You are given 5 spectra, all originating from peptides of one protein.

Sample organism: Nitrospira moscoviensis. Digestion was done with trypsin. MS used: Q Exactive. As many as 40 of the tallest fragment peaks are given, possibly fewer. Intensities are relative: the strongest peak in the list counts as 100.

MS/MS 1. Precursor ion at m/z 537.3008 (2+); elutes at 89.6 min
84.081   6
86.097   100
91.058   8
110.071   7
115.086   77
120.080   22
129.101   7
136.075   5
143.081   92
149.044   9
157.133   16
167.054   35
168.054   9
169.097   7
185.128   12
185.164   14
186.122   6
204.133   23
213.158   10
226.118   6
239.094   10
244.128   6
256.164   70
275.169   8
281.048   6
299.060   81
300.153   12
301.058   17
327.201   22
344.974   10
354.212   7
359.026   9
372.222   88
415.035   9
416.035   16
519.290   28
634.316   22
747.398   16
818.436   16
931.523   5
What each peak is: 204.133 -> y(2) +GK, 275.169 -> y(3) +A, 372.222 -> y(4) +P, 519.290 -> y(5) +F, 634.316 -> y(6) +D, 747.398 -> y(7) +I, 818.436 -> y(8) +A, 931.523 -> y(9) +L, 143.081 -> b(1) +[+43.0058]-V, 256.164 -> b(2) +L, 327.201 -> b(3) +A, 129.101 -> y(1)-H2O, 186.122 -> y(2)-H2O, 354.212 -> y(4)-H2O, 115.086 -> a(1), 157.133 -> internal-LA-CO, 169.097 -> internal-PA, 185.128 -> internal-LA, 226.118 -> internal-PAG, 300.153 -> internal-AID, 84.081 -> imm K-NH3, 86.097 -> imm L/I, 120.080 -> imm F
Proposed peptide: [+43.0058]-VLAIDFPAGK
Posterior probability: 90%

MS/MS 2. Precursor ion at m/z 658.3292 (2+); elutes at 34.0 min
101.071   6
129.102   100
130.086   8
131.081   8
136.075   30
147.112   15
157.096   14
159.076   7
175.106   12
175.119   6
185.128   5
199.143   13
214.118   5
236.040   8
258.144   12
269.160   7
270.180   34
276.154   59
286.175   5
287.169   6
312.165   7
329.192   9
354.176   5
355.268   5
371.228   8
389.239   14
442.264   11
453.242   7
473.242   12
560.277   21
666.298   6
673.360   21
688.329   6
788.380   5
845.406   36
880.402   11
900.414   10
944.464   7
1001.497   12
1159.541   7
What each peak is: 175.119 -> y(1) +R, 329.192 -> y(3) +PG, 473.242 -> y(5) +GS, 560.277 -> y(6) +S, 673.360 -> y(7) +I, 788.380 -> y(8) +D, 845.406 -> y(9) +G, 944.464 -> y(10) +V, 1001.497 -> y(11) +G, 157.096 -> b(2) +GV, 214.118 -> b(3) +G, 312.165 -> y(3)-NH3, 354.176 -> b(5)-H2O, 453.242 -> b(6)-H2O, 129.102 -> a(2), 131.081 -> internal-GT-CO, 159.076 -> internal-GT, 258.144 -> internal-VGT
Proposed peptide: GVGTGVGDISGSPGR
Posterior probability: 99%

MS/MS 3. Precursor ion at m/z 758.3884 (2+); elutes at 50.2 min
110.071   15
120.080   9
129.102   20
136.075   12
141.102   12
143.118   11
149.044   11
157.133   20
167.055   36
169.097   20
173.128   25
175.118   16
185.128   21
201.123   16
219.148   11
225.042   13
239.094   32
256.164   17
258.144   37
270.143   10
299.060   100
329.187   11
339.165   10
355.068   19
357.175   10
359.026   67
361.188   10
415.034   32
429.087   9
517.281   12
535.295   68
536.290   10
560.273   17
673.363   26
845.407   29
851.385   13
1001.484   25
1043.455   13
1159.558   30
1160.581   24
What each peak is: 175.118 -> y(1) +R, 329.187 -> y(3) +PG, 560.273 -> y(6) +SGS, 673.363 -> y(7) +I, 845.407 -> y(9) +GD, 1001.484 -> y(11) +GV, 1159.558 -> y(13) +GT, 201.123 -> b(2) +SL, 258.144 -> b(3) +G, 173.128 -> a(2)
Proposed peptide: SLGVGTGVGDISGSPGR
Posterior probability: 99%

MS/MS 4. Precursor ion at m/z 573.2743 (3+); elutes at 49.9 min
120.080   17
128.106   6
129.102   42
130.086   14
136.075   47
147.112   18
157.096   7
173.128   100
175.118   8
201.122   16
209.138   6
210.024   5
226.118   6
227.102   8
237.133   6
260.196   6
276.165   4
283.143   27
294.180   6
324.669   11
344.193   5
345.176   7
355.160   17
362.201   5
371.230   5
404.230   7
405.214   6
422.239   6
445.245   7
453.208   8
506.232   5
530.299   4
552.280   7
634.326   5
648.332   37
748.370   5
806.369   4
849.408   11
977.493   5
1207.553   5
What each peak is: 147.112 -> y(1) +K, 260.196 -> y(2) +L, 634.326 -> y(5) +MDQ, 748.370 -> y(6) +N, 849.408 -> y(7) +T, 977.493 -> y(8) +K, 1207.553 -> y(10) +DD, 201.122 -> b(2) +TV, 129.102 -> y(1)-H2O, 130.086 -> y(1)-NH3, 371.230 -> y(3)-NH3, 173.128 -> a(2), 344.193 -> internal-KTN, 345.176 -> internal-DKT, 120.080 -> imm F, 136.075 -> imm Y
Proposed peptide: TVYFDDKTNMDQLK
Posterior probability: 99%

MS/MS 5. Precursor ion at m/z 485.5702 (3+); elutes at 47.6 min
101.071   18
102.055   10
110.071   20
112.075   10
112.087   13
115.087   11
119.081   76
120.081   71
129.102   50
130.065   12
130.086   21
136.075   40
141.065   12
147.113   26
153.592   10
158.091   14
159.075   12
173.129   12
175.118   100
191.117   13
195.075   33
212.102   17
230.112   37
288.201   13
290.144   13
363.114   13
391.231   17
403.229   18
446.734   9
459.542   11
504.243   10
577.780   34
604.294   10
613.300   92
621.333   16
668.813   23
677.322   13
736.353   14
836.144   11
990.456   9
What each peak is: 175.118 -> y(1) +R, 290.144 -> y(2) +D, 403.229 -> y(3) +L, 621.333 -> y(5) +AF, 736.353 -> y(6) +N[+0.9840], 446.734 -> y(7)++ +R, 504.243 -> y(8)++ +D, 577.780 -> y(9)++ +F, 613.300 -> y(10)++ +A, 677.322 -> y(11)++ +Q, 230.112 -> b(2) +TQ, 158.091 -> y(1)-NH3, 990.456 -> y(8)-NH3, 604.294 -> y(10)-H2O++, 668.813 -> y(11)-NH3++, 212.102 -> b(2)-H2O, 101.071 -> imm Q, 112.087 -> imm R-NH3, 120.081 -> imm F
Proposed peptide: TQAFDRN[+0.9840]AFLDR
Posterior probability: 99%

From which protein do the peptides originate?
Uncharacterized protein (NITMOv2_1768, A0A0K2GB67).

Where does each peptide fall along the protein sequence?
SLGVGTGVGDISGSPGR (34-50), GVGTGVGDISGSPGR (36-50), TQAFDRNAFLDR (51-62), VLAIDFPAGK (73-82), TVYFDDKTNMDQLK (106-119).

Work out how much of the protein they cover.
53 of 248 residues; coverage 21%.